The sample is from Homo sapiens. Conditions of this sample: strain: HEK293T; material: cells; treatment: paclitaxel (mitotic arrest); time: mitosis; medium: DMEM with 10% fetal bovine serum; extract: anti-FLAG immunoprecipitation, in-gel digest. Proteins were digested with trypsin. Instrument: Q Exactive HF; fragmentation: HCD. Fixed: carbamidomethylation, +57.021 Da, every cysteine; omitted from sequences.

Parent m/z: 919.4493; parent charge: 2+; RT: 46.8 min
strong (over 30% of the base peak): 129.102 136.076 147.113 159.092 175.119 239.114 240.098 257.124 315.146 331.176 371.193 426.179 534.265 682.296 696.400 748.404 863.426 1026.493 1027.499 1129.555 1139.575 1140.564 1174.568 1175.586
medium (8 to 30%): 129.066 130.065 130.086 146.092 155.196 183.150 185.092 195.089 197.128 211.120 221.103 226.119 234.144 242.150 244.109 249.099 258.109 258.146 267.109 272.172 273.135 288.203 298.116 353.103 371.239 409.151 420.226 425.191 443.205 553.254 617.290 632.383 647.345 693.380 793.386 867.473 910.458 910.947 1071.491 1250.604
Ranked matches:
  QQWQQLYDTLNAW(+15.99)K (prob. 75%)
  other (prob. 25%)
Observed mass: 1836.884 Da
Explained peaks: 129.10 y1-18, 130.09 y1-17, 136.08 imm. Y, 147.11 y1, 159.09 imm. W, 239.11 b2-18, 240.10 b2-17, 242.15 internal QL, 257.12 b2, 315.15 internal QW, 331.18 y2-18, 420.23 y3, 425.19 b3-18, 426.18 b3-17, 443.21 b3, 534.27 y4, 553.25 b4-18, 647.35 y5, 682.30 b5-17, 748.40 y6, 863.43 y7, 910.46 p-18^2, 910.95 p-17^2, 1026.49 y8, 1027.50 y8 iso1, 1139.58 y9, 1250.60 y10-17